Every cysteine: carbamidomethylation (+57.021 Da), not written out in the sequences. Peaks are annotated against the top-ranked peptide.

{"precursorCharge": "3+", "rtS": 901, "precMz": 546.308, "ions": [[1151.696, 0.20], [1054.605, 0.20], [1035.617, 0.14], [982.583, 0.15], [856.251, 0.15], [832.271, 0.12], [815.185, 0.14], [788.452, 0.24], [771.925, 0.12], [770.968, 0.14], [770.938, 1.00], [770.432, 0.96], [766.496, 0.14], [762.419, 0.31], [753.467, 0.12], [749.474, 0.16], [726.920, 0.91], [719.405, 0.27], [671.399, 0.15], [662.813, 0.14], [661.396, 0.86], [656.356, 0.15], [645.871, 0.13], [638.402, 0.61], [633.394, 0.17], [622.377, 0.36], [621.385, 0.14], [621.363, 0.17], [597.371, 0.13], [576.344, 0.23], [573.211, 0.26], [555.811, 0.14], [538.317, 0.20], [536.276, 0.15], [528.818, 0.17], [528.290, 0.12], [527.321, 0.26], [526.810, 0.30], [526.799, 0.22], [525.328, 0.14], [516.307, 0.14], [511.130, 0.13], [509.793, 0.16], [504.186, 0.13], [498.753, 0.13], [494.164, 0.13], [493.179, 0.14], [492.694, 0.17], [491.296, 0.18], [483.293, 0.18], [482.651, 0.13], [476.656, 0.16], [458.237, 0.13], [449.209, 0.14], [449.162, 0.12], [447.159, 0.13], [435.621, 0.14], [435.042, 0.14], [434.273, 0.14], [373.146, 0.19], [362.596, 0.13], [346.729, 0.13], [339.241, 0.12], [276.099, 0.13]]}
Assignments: 276.10 internal-SMG | 373.15 b4 | 434.27 y7(2+) | 491.30 y8(2+) | 526.81 y9(2+) | 576.34 y10(2+) | 621.39 y5-NH3 | 638.40 y5 | 661.40 y12(2+) | 726.92 y13(2+) | 749.47 y6-NH3 | 766.50 y6 | 770.43 y14(2+) | 770.94 y14(2+)+i | 1151.70 y10
Putative IDs:
* PSMGLVANTKPIRPR [99%]
Modifications: none | Formula: C71H125N23O19S | Explained intensity: 44% | Bond coverage: 10 of 14 | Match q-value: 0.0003 | Neutral mass: 1635.902 Da | Order not shown by the fragments: P11-R15

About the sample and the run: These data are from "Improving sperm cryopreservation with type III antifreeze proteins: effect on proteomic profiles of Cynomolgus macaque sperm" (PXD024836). Washed sperm were sonicated in lysis buffer, and protein was quantified by BCA and digested with trypsin. Peptides were separated on a 25 cm C18 column with a nanoElute UHPLC and analysed label-free on a timsTOF Pro in PASEF mode. Sample conditions: organism: Macaca fascicularis; material: sperm. Digestion: trypsin. Data acquired on timsTOF Pro.